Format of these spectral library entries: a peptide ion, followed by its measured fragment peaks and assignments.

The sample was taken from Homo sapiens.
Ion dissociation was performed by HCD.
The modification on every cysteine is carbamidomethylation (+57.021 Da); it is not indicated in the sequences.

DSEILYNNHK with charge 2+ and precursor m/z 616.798
ion 102.055: 30.8 [immonium E]
ion 110.071: 11.6 [immonium H]
ion 129.102: 6.2 [y1-H2O]
ion 130.049: 6.2
ion 130.086: 4.9 [y1-NH3]
ion 136.075: 13.8 [immonium Y]
ion 147.112: 12.1 [y1]
ion 157.061: 3.7
ion 170.988: 3.4
ion 175.071: 32.0 [a2]
ion 185.056: 20.7 [b2-H2O]
ion 197.129: 3.4
ion 199.072: 8.1 [int SE-H2O]
ion 199.181: 3.7
ion 203.066: 37.3 [b2]
ion 212.528: 3.3
ion 215.139: 12.4 [int EI-CO]
ion 217.083: 11.4 [int SE]
ion 220.465: 3.3
ion 243.134: 7.8 [int EI]
ion 266.163: 6.3 [y2-H2O]
ion 278.362: 3.1
ion 284.173: 14.5 [y2]
ion 286.105: 7.0
ion 304.115: 3.6 [a3]
ion 314.099: 82.5 [b3-H2O]
ion 330.168: 6.4 [int SEI]
ion 332.108: 81.3 [b3]
ion 381.189: 6.2 [y3-NH3]
ion 394.709: 5.7 [y6^2]
ion 398.216: 9.1 [y3]
ion 406.151: 3.2
ion 417.203: 6.3
ion 420.134: 3.7
ion 427.185: 3.8 [b4-H2O]
ion 445.194: 23.1 [b4]
ion 458.262: 3.1
ion 495.234: 5.6 [y4-NH3]
ion 501.222: 4.9
ion 506.769: 3.2 [y8-H2O^2]
ion 512.258: 27.2 [y4]
ion 529.218: 4.9 [int YNNH]
ion 556.220: 3.4
ion 599.289: 3.3
ion 607.804: 6.4
ion 639.008: 3.3
ion 658.297: 12.3 [y5-NH3]
ion 675.321: 76.3 [y5]
ion 751.099: 3.4
ion 770.407: 5.3
ion 771.376: 13.5 [y6-NH3]
ion 772.397: 5.3
ion 788.405: 100.0 [y6]
ion 850.102: 5.0
ion 879.085: 3.4
ion 884.483: 8.3
ion 888.509: 4.9
ion 901.492: 35.0 [y7]
ion 957.660: 4.9
ion 980.472: 6.4
ion 1012.543: 3.4
ion 1030.531: 13.4 [y8]
ion 1031.571: 6.3
ion 1072.498: 4.9
Reliability: confident

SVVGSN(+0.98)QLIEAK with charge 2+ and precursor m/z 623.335
ion 111.053: 4.1
ion 114.092: 3.9
ion 120.081: 3.8
ion 129.066: 2.0
ion 129.102: 16.6 [y1-H2O]
ion 130.086: 10.1 [y1-NH3]
ion 136.076: 22.7
ion 138.707: 1.8
ion 142.470: 1.8
ion 147.113: 5.6 [y1]
ion 157.097: 4.9 [int VG]
ion 159.113: 100.0 [a2]
ion 166.050: 6.2
ion 167.081: 3.7
ion 175.119: 3.4
ion 183.076: 14.0
ion 185.093: 22.6
ion 187.108: 44.2 [b2]
ion 189.087: 3.5
ion 200.102: 26.5
ion 201.123: 3.7 [y2-NH3]
ion 202.118: 3.4
ion 217.082: 5.1
ion 218.149: 19.6 [y2]
ion 226.118: 11.8
ion 238.152: 2.3
ion 241.153: 4.5
ion 243.134: 2.8 [int IE]
ion 266.148: 3.5
ion 295.108: 3.0
ion 325.188: 2.7 [b4-H2O]
ion 329.182: 13.8 [y3-H2O]
ion 347.191: 14.6 [y3]
ion 349.189: 4.1
ion 370.170: 3.0
ion 380.144: 15.7
ion 435.235: 4.4
ion 460.274: 4.8 [y4]
ion 506.273: 3.6
ion 521.307: 3.1
ion 563.297: 27.3
ion 573.359: 14.0 [y5]
ion 636.311: 24.0
ion 643.522: 3.3
ion 676.376: 5.5
ion 684.393: 4.9 [y6-NH3]
ion 701.419: 6.4 [y6]
ion 735.380: 15.0
ion 746.420: 13.5
ion 763.409: 25.3
ion 817.721: 3.3
ion 862.474: 10.6
ion 866.427: 4.6
ion 903.481: 14.4 [y8]
ion 942.500: 5.0
ion 949.506: 10.2
ion 959.496: 6.3
ion 960.498: 43.3 [y9]
ion 1046.557: 26.6
ion 1059.564: 16.8 [y10]
ion 1114.740: 3.4
Reliability: confident